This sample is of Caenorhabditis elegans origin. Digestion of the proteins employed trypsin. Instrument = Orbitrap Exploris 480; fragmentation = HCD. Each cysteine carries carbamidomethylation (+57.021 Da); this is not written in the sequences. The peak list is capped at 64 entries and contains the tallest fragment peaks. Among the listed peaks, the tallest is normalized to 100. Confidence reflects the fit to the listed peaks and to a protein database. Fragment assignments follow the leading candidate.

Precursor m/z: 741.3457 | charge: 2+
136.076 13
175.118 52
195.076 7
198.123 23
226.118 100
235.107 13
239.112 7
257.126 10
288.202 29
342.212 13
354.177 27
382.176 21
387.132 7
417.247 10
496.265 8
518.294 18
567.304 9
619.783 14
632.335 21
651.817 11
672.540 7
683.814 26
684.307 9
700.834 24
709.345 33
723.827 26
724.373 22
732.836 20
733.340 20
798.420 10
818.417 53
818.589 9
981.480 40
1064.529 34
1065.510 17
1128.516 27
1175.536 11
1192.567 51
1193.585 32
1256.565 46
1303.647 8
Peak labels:
y1 +R: 175.118
y2 +L: 288.202
y3 +E: 417.247
y4 +T: 518.294
y5 +N: 632.335
y6 +W: 818.417
y7 +Y: 981.480
y8 +M(+15.99): 1128.516
y9 +Q: 1256.565
b2 +PQ: 226.118
b3 +Q: 354.177
y9-CH4SO: 1192.567
y9-H2O^2: 619.783
y10-H2O^2: 683.814
y10-NH3^2: 684.307
a2: 198.123
prec-CH4SO^2: 709.345
prec-NH3^2: 732.836
int. QQ: 257.126
Imm-Y: 136.076
prec-NH3^2+i: 733.340
Top hit: PQQM(+15.99)YWNTELR (prob. 99%)
Intensity explained: 69% | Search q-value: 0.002 | Observed mass: 1480.677 Da